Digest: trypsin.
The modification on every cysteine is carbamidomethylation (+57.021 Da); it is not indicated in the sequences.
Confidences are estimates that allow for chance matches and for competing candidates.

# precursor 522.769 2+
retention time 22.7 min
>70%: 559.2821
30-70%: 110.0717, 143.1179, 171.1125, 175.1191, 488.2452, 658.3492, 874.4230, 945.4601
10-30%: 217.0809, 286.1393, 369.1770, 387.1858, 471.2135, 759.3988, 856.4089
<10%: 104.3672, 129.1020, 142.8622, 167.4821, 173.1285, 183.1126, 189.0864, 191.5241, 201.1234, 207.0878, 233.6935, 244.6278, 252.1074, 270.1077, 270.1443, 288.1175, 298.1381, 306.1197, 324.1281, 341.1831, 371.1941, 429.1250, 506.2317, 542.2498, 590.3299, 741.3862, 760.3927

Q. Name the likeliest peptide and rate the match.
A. VADTVAPTDR
Conf.: confident
Competing matches: n/a

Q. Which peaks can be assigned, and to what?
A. y1 at 175.1191 | y4 at 488.2452 | y5 at 559.2821 | y6 at 658.3492 | y7 at 759.3988 | y8 at 874.4230 | y9 at 945.4601 | b2 at 171.1125 | b3 at 286.1393 | b4 at 387.1858 | y4-NH3 at 471.2135 | y5-NH3 at 542.2498 | y7-H2O at 741.3862 | y7-H2O++ at 371.1941 | y8-H2O at 856.4089 | b4-H2O at 369.1770 | a2 at 143.1179 | int(TV-CO) at 173.1285 | int(TV-H2O) at 183.1126 | int(DT-CO) at 189.0864 | int(TV) at 201.1234 | int(DT) at 217.0809 | int(ADT-H2O) at 270.1077 | int(APT) at 270.1443 | int(ADT) at 288.1175